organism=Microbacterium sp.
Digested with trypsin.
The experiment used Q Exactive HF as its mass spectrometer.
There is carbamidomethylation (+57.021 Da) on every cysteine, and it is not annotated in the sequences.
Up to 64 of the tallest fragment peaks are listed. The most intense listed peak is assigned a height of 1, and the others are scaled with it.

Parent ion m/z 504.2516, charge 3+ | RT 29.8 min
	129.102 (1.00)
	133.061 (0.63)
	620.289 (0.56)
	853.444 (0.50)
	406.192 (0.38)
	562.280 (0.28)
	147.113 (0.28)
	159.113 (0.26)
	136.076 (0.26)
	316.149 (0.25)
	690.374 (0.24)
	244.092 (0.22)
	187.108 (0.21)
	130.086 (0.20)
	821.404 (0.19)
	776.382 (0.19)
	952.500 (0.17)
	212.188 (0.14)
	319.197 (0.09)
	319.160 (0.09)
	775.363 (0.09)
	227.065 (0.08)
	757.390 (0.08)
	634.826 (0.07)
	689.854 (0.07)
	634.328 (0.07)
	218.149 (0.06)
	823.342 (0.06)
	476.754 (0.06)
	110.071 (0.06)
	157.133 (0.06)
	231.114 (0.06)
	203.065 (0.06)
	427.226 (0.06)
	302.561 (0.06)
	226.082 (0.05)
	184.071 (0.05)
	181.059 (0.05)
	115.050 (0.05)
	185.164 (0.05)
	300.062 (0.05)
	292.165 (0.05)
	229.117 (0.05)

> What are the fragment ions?
y1+ at 147.113, y2+ at 218.149, y3+ at 319.197, y5+ at 562.280, y6+ at 690.374, y7+ at 853.444, y7++ at 427.226, y8+ at 952.500, y8++ at 476.754, y11++ at 634.328, b2+ at 244.092, y1-H2O+ at 129.102, y1-NH3+ at 130.086, y12-NH3++ at 689.854, b2-H2O+ at 226.082, b2-NH3+ at 227.065, internal-SDL at 316.149, Y immonium at 136.076, y11++ isotope at 634.826

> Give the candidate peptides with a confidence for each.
{"DQSDLVYKNETAK": "99%"}